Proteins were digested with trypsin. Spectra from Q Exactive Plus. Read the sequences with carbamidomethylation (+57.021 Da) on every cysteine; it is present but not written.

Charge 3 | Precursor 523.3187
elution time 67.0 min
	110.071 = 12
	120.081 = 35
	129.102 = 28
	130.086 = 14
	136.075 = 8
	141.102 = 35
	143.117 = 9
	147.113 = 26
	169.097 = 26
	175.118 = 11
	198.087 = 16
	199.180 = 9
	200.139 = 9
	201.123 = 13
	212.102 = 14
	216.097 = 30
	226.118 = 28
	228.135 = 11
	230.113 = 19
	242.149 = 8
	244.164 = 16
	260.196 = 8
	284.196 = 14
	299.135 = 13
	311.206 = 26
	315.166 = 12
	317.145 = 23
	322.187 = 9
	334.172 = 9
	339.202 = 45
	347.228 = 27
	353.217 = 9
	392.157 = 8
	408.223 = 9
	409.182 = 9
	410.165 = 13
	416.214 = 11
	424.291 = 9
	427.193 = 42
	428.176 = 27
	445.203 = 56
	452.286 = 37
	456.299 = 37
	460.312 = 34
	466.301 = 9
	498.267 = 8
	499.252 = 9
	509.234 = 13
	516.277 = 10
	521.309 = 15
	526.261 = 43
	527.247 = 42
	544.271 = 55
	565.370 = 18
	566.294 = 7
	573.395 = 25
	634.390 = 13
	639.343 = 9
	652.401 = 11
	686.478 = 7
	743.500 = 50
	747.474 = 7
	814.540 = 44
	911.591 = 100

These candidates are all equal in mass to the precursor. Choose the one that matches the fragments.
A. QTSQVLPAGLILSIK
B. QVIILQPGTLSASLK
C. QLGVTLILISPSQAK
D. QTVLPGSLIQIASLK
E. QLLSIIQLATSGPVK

A
Per candidate, the matched b and y ions number 14 for A, 4 for B, 2 for C, 4 for D and 2 for E.

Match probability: 99%
Labelled peaks: 129.10 [y1-H2O] | 130.09 [y1-NH3] | 141.10 [int. PA-CO] | 147.11 [y1] | 169.10 [int. PA] | 198.09 [int. SQ-H2O] | 200.14 [int. QV-CO] | 201.12 [int. LS] | 212.10 [b2-H2O] | 216.10 [int. SQ] | 226.12 [int. PAG] | 228.14 [int. QV] | 230.11 [b2] | 242.15 [int. AGL] | 260.20 [y2] | 284.20 [int. GLI] | 299.14 [b3-H2O] | 315.17 [int. SQV] | 317.15 [b3] | 339.20 [int. LPAG] | 347.23 [y3] | 416.21 [int. TSQV] | 427.19 [b4-H2O] | 428.18 [b4-NH3] | 445.20 [b4] | 452.29 [int. PAGLI] | 456.30 [y9++] | 460.31 [y4] | 516.28 [a5] | 526.26 [b5-H2O] | 527.25 [b5-NH3] | 544.27 [b5] | 565.37 [int. PAGLIL] | 573.40 [y5] | 639.34 [b6-H2O] | 686.48 [y6] | 743.50 [y7] | 814.54 [y8] | 911.59 [y9]